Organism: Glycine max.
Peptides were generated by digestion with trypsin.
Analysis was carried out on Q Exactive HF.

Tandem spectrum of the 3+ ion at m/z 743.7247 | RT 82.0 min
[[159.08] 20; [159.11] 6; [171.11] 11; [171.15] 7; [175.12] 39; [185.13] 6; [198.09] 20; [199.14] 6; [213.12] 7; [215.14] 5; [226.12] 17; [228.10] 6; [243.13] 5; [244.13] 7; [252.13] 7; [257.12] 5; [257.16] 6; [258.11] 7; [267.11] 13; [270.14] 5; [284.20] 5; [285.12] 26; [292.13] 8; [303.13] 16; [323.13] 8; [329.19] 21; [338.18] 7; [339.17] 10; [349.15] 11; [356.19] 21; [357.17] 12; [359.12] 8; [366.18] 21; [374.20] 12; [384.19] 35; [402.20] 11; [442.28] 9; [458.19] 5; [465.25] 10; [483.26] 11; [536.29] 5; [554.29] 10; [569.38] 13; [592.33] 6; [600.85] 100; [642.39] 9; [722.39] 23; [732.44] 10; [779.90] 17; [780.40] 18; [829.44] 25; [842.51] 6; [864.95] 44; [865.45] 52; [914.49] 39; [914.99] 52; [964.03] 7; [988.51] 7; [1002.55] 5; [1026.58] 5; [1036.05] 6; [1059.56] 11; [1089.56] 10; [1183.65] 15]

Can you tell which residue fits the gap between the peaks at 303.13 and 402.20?
Subtraction gives 99.07, which matches the residue mass of valine (V) (99.07).

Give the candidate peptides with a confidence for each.
GTGSVVAVDQDPNTRYPVVVR
Posterior probability: 99%

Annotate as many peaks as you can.
159.08 is b2 | 171.11 is VA internal | 171.15 is VV-CO internal | 175.12 is y1 | 198.09 is b3-H2O | 199.14 is VV internal | 226.12 is GSV-H2O internal | 244.13 is GSV internal | 257.16 is y2-NH3 | 285.12 is b4-H2O | 303.13 is b4 | 359.12 is DQD internal | 374.20 is a5 | 384.19 is b5-H2O | 402.20 is b5 | 458.19 is VDQD internal | 483.26 is b6-H2O | 554.29 is b7-H2O | 569.38 is y5 | 592.33 is y10-NH3(2+) | 600.85 is y10(2+) | 722.39 is y12(2+) | 732.44 is y6 | 779.90 is y13(2+) | 780.40 is y13(2+) isotope | 829.44 is y14(2+) | 864.95 is y15(2+) | 865.45 is y15(2+) isotope | 914.49 is y16(2+) | 914.99 is y16(2+) isotope | 964.03 is y17(2+) | 1036.05 is y19(2+) | 1183.65 is y10-NH3

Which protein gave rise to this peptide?
Uncharacterized protein (GLYMA_10G042000, A0A0R0HXE9), residues 129 to 149; it is shared, with other genes numbering 4.

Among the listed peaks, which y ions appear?
y1, y5, y6, y10, y12, y13, y14, y15, y16, y17 and y19.

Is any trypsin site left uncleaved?
1, on the C-terminal side of R15.

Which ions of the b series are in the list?
b2, b4 and b5.